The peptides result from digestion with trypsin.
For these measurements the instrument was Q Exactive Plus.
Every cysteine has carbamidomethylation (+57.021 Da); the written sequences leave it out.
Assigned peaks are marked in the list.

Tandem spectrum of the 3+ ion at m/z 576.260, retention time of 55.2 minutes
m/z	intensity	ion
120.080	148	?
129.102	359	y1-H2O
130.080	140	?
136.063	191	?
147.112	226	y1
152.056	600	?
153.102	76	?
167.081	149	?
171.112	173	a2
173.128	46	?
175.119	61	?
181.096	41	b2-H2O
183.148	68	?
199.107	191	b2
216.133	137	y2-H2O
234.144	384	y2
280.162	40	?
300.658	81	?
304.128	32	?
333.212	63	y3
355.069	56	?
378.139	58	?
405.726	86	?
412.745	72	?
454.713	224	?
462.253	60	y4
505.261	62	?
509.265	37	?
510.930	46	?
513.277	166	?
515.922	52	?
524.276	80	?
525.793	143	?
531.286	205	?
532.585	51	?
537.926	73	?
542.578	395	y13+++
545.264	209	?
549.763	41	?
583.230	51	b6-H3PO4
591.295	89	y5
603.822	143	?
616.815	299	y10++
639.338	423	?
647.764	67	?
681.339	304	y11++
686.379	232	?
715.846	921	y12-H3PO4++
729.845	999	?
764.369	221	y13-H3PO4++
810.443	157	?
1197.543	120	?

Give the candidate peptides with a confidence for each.
TPS(ph)EADRWLEEVSK - 98%